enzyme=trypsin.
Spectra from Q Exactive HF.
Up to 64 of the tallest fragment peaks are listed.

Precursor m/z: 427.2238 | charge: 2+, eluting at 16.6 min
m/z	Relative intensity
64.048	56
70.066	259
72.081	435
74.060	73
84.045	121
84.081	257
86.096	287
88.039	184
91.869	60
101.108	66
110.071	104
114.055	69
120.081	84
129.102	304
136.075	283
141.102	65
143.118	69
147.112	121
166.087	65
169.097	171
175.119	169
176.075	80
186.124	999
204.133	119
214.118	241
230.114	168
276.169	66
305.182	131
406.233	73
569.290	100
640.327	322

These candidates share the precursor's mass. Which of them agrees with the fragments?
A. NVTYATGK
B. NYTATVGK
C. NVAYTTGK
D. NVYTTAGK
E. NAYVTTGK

C, namely NVAYTTGK.

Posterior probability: 0.99
Explained peaks: a2 186.124, Imm-V 72.081, y6 640.327, y1-H2O 129.102, Imm-Y 136.075, Imm-K-NH3 84.081, b2 214.118, y3 305.182, y1 147.112, y2 204.133, y5 569.290, y4 406.233, Imm-T 74.060, Imm-K 101.108